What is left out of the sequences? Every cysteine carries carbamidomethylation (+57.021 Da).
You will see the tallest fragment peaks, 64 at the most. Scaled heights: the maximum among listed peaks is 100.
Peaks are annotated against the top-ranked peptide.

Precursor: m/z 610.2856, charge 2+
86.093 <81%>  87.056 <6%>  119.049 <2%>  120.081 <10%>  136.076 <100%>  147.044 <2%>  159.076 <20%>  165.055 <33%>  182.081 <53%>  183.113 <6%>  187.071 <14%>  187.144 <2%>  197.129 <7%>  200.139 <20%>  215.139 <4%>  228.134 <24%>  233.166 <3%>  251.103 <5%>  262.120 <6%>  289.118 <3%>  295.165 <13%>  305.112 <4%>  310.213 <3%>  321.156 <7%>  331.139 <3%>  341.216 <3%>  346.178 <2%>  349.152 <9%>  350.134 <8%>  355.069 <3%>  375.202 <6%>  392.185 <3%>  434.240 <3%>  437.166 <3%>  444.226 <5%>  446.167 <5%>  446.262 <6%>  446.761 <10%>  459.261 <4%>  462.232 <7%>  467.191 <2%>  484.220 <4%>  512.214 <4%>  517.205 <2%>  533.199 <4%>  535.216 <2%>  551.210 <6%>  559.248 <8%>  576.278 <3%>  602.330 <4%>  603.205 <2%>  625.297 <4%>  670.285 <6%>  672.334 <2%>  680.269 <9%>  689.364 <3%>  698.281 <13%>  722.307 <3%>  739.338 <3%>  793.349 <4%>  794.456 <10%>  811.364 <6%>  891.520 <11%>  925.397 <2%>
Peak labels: 182.081 y1, 295.165 y2, 187.071 b2, 350.134 b3, 437.166 b4, 551.210 b6, 698.281 b7, 811.364 b8, 925.397 b9, 392.185 y3-NH3, 533.199 b6-H2O, 680.269 b7-H2O, 793.349 b8-H2O, 159.076 a2, 670.285 a7, 200.139 IN-CO internal, 228.134 IN internal, 251.103 YS internal, 262.120 GGF internal, 341.216 INL internal, 349.152 SGGF internal, 375.202 FIN internal, 87.056 Imm-N, 120.081 Imm-F, 136.076 Imm-Y
Peptide call: DAYSGGFINLY (almost certain, 99%)
Molecular formula: C57H78N12O18
Theoretical neutral mass: 1218.5557 Da
Precursor mass error: +0.8 ppm
Intensity explained: 57%
Precursor neutral mass: 1218.557 Da
Peptide ends: one end was not made by the enzyme
Stretches of unproven order: D1-A2

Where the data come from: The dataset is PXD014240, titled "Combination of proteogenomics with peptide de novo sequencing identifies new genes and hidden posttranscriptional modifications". Sample species: Sordaria macrospora. Experimental condition: strain: R19027 (wild type); genotype: wild type; genome: PRJNA391581; material: mycelium; time: 7 days; medium: BMM liquid medium; method: trypsin digestion, pH 8. The protease here was trypsin.